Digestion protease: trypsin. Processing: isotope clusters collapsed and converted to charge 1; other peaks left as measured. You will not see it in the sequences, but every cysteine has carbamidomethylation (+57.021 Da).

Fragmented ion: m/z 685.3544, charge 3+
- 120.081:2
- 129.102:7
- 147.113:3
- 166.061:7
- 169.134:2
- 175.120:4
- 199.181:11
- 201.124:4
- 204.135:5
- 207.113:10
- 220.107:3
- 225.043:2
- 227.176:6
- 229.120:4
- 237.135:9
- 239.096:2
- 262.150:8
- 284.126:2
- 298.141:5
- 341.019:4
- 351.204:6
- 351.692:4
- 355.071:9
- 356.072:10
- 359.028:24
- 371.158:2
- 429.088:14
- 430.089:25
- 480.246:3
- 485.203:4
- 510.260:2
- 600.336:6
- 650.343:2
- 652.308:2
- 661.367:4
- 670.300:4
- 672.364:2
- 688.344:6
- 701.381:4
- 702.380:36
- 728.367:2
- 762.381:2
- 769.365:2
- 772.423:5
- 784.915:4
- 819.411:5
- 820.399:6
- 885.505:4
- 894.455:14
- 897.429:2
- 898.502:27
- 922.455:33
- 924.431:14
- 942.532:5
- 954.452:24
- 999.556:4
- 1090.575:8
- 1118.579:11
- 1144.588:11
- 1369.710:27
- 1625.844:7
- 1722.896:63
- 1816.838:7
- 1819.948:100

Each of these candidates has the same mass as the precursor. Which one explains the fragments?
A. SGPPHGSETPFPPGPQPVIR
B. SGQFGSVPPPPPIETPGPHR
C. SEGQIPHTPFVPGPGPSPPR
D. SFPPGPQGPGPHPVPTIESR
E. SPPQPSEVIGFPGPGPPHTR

D: SFPPGPQGPGPHPVPTIESR.

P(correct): 99%
Marked peaks: 120.081 imm(F), 175.120 y1, 207.113 a2, 262.150 y2, 351.692 y6²⁺, 672.364 y13²⁺, 702.380 y6, 784.915 y15²⁺, 894.455 a10, 898.502 y8, 922.455 b10, 1625.844 y16, 1722.896 y17, 1819.948 y18